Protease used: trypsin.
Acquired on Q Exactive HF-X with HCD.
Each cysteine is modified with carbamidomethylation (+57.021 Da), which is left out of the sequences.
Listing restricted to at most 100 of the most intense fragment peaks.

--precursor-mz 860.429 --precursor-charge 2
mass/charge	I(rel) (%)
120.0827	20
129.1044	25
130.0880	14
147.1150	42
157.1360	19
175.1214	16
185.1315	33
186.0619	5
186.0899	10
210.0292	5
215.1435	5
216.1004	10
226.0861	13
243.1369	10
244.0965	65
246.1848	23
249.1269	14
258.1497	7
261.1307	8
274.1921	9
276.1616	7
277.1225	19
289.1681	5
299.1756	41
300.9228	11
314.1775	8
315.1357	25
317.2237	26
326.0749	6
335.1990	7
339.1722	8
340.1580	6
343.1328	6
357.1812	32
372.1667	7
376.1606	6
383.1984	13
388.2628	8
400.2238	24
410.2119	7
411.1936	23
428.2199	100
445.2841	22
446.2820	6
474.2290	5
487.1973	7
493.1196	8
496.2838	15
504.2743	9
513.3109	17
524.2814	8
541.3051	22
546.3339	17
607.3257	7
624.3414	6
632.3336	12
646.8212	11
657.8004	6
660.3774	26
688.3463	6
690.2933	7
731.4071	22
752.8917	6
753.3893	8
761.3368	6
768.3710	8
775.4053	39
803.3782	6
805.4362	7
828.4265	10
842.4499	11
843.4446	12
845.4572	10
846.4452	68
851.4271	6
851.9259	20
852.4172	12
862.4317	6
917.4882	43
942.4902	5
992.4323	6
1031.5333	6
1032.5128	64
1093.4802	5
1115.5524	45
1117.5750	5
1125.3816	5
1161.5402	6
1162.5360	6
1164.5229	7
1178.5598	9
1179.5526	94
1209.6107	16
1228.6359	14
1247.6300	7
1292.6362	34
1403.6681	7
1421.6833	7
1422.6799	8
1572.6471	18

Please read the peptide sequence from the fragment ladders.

The precursor sits at m/z 860.429 with charge 2+, so the neutral mass is 1718.843 Da.

y series, read from the C-terminus, beginning at water plus a proton (19.018):
y1 147.1150: +128.0972 = K
y2 246.1848: +99.0698 = V
y3 317.2237: +71.0389 = A
y4 388.2628: +71.0391 = A
y5 445.2841: +57.0213 = G
y6 546.3339: +101.0498 = T
y7 660.3774: +114.0435 = N
y8 775.4053: +115.0279 = possibly D
y9 846.4452: +71.0399 = A
y10 917.4882: +71.0430 = A
y11 1032.5128: +115.0246 = D
y12 1179.5526: +147.0398 = M(+15.99)
y13 1292.6362: +113.0836 = L/I
y14 1421.6833: +129.0471 = E
Interval from the last y ion to the full peptide (MH+): 298.17 = a stretch that the mass alone does not identify

Series: b; read from: N-terminus; start: a proton (1.007):
b2 185.1315: +184.1242 = a mass that would fit A + L/I
b3 299.1756: +114.0441 = N
b4 428.2199: +129.0443 = E
b5 541.3051: +113.0852 = L/I
b6 688.3463: +147.0412 = M(+15.99)
b7 803.3782: +115.0319 = D

That gives {184.1242}NELM[+15.9949]DAA{115.0279}NTGAAVK; these steps do not settle the rest. Any L could be I.

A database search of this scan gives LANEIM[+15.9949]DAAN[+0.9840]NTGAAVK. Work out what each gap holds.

LA weighs 184.121, for the gap of 184.1242.
N[+0.9840] weighs 115.027, for the gap of 115.0279.
The whole peptide comes to 1718.815 Da, against 1718.843 measured.

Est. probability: 0.95
Fragment annotation:
ion	m/z
y1-H2O	129.1044
y1-NH3	130.0880
y1	147.1150
a2	157.1360
b2	185.1315
int. AN	186.0899
int. EI-CO	215.1435
int. NT	216.1004
int. NE-H2O	226.0861
int. EI	243.1369
int. NE	244.0965
y2	246.1848
int. IM[+15.9949]	261.1307
b3	299.1756
int. ANE	315.1357
y3	317.2237
int. NEI-H2O	339.1722
int. NEI	357.1812
int. IM[+15.9949]D	376.1606
y4	388.2628
a4	400.2238
b4-H2O	410.2119
b4-NH3	411.1936
b4	428.2199
y5	445.2841
a5	513.3109
b5-NH3	524.2814
b5	541.3051
y6	546.3339
b6-CH4SO	624.3414
y13 2+	646.8212
y7	660.3774
b6	688.3463
y15 2+	768.3710
y8	775.4053
b7	803.3782
y9-H2O	828.4265
y9	846.4452
precursor-H2O 2+	851.4271
y10	917.4882
y11	1032.5128
y12-CH4SO	1115.5524
y12-H2O	1161.5402
y12-H2O M+1	1162.5360
y12	1179.5526
y13-CH4SO	1228.6359
y13	1292.6362
y14-H2O	1403.6681
y14	1421.6833
y14 M+1	1422.6799